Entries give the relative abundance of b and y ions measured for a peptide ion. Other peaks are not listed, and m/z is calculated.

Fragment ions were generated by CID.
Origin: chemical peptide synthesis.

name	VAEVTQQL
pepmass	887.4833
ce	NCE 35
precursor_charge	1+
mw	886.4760
m/z (Th)|rel_int|ion
756.389|999|b7
717.378|90|y6
628.330|470|b6
588.335|130|y5
500.271|70|b5
489.267|190|y4
399.224|80|b4
388.219|50|y3
300.155|40|b3
260.160|10|y2

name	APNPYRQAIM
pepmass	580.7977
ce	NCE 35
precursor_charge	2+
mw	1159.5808
m/z (Th)|rel_int|ion
1011.537|120|b9
992.498|80|y8
898.453|200|b8
878.455|300|y7
827.416|40|b7
781.403|20|y6
699.357|60|b6
618.339|30|y5
545.279|200|y9²⁺
543.256|20|b5
506.272|999|b9²⁺
496.753|230|y8²⁺
462.238|60|y4
449.730|380|b8²⁺
439.731|80|y7²⁺
414.212|60|b7²⁺
391.205|60|y6²⁺
350.182|10|b6²⁺
283.140|50|b3
263.142|340|y2
169.097|20|b2

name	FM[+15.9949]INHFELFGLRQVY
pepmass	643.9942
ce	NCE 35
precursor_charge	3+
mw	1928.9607
m/z (Th)|rel_int|ion
1048.492|40|b8
935.408|20|b7
882.483|40|y7
874.951|999|b14²⁺
825.417|270|b13²⁺
818.436|30|y13²⁺
761.387|50|b12²⁺
735.415|110|y6
683.337|20|b11²⁺
678.393|30|y5
626.795|20|b10²⁺
598.284|50|b9²⁺
565.309|30|y4
524.750|60|b8²⁺
468.208|30|b7²⁺
441.745|30|y7²⁺

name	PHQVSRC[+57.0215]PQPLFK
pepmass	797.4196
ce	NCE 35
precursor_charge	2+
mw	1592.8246
m/z (Th)|rel_int|ion
1447.726|40|b12
1359.720|220|y11
1300.658|190|b11
1231.662|200|y10
1132.593|180|y9
1090.521|929|b9
1045.561|70|y8
962.463|30|b8
889.460|90|y7
865.410|100|b7
748.893|400|y12²⁺
729.429|170|y6
724.367|999|b12²⁺
705.379|130|b6
680.364|260|y11²⁺
650.833|779|b11²⁺
632.377|30|y5
594.291|190|b10²⁺
566.800|20|y9²⁺
549.278|30|b5
545.764|250|b9²⁺
523.284|30|y8²⁺
504.318|559|y4
481.735|20|b8²⁺
462.246|70|b4
445.234|10|y7²⁺
433.208|20|b7²⁺
407.265|20|y3
365.218|20|y6²⁺
363.178|80|b3
294.181|120|y2
235.119|160|b2

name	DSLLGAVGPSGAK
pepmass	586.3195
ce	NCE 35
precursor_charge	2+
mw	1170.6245
m/z (Th)|rel_int|ion
1025.526|50|b12
897.468|30|b10
856.489|260|y10
810.436|10|b9
743.405|899|y9
713.383|210|b8
686.383|190|y8
656.361|729|b7
615.346|360|y7
557.293|300|b6
528.806|40|y12²⁺
516.278|999|y6
486.256|100|b5
485.290|110|y11²⁺
459.256|280|y5
429.234|320|b4
372.206|10|y9²⁺
343.695|20|y8²⁺
316.150|220|b3
275.171|20|y3

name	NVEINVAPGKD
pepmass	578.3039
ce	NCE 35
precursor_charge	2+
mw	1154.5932
m/z (Th)|rel_int|ion
942.489|310|y9
894.468|30|b9
837.446|20|b8
813.446|110|y8
740.394|549|b7
700.362|100|y7
669.357|240|b6
586.320|20|y6
570.288|170|b5
521.282|30|y10²⁺
511.785|70|b10²⁺
487.251|230|y5
471.748|20|y9²⁺
456.245|60|b4
416.214|999|y4
343.161|80|b3
319.161|20|y3
262.140|10|y2
214.119|90|b2

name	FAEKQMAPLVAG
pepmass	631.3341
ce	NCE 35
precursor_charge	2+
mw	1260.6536
m/z (Th)|rel_int|ion
1115.592|40|b10
1043.555|20|y10
1016.523|130|b9
914.513|20|y9
903.439|10|b8
806.387|539|b7
786.418|10|y8
735.349|160|b6
658.359|40|y7
604.309|120|b5
593.818|659|b11²⁺
558.299|999|b10²⁺
557.800|20|y11²⁺
527.319|130|y6
522.281|50|y10²⁺
508.765|160|b9²⁺
476.250|20|b4
457.760|90|y9²⁺
456.282|360|y5
452.223|50|b8²⁺
403.697|10|b7²⁺
348.155|20|b3
246.145|20|y3

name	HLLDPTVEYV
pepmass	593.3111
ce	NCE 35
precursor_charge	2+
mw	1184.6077
m/z (Th)|rel_int|ion
1068.536|60|b9
905.473|440|b8
776.430|240|b7
707.361|30|y6
677.362|20|b6
576.314|20|b5
534.772|999|b9²⁺
509.261|10|y4
479.261|30|b4
453.240|160|b8²⁺
410.192|100|y3
388.719|10|b7²⁺
281.150|140|y2
251.150|20|b2

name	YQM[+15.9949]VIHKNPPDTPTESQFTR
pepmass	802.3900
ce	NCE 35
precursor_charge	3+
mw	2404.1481
m/z (Th)|rel_int|ion
1489.692|20|y13
1375.649|70|y12
1278.596|70|y11
1181.543|30|y10
1116.026|10|b19²⁺
1066.516|220|y9
1065.502|10|b18²⁺
1057.520|170|y18²⁺
1030.514|160|b8
991.967|10|b17²⁺
984.003|100|y17²⁺
965.469|250|y8
934.469|140|y16²⁺
916.471|70|b7
884.422|30|b15²⁺
877.926|220|y15²⁺
868.416|40|y7
819.901|20|b14²⁺
809.397|20|y14²⁺
788.376|80|b6
769.377|60|b13²⁺
767.368|60|y6
745.350|50|y13²⁺
720.851|80|b12²⁺
688.328|999|y12²⁺
670.327|150|b11²⁺
651.317|30|b5
639.802|50|y11²⁺
638.326|100|y5
612.813|20|b10²⁺
564.287|40|b9²⁺
538.233|40|b4
533.762|10|y9²⁺
515.761|50|b8²⁺
483.238|60|y8²⁺
439.165|40|b3
423.235|20|y3
292.129|50|b2

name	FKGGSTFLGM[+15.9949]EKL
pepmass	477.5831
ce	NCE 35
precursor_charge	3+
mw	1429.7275
m/z (Th)|rel_int|ion
838.446|40|b8
725.362|350|b7
706.380|310|y6
650.324|879|b12²⁺
642.337|20|y12²⁺
593.296|999|y5
586.276|70|b11²⁺
578.293|130|b6
536.275|100|y4
521.755|40|b10²⁺
448.237|70|b9²⁺
427.228|110|y7²⁺
419.727|500|b8²⁺
390.214|30|b4
389.239|100|y3
363.184|170|b7²⁺
353.694|569|y6²⁺
297.152|110|y5²⁺
289.650|10|b6²⁺
276.171|70|b2
268.641|20|y4²⁺
260.197|20|y2

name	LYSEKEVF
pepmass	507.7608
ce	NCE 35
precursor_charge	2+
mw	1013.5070
m/z (Th)|rel_int|ion
901.430|40|y7
849.435|450|b7
750.367|50|b6
738.367|999|y6
651.335|50|y5
522.292|30|y4
493.229|30|b4
451.219|110|y7²⁺
425.221|90|b7²⁺
394.197|20|y3
375.687|60|b6²⁺
369.687|20|y6²⁺
364.187|30|b3
277.155|280|b2
265.155|30|y2
261.650|20|y4²⁺
166.086|180|y1

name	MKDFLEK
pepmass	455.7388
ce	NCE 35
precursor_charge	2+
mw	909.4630
m/z (Th)|rel_int|ion
779.430|360|y6
764.365|120|b6
651.335|999|y5
635.322|50|b5
536.308|150|y4
522.238|10|b4
390.219|170|y6²⁺
389.239|80|y3
375.170|80|b3
276.155|50|y2
261.623|20|b4²⁺
260.143|110|b2
147.113|50|y1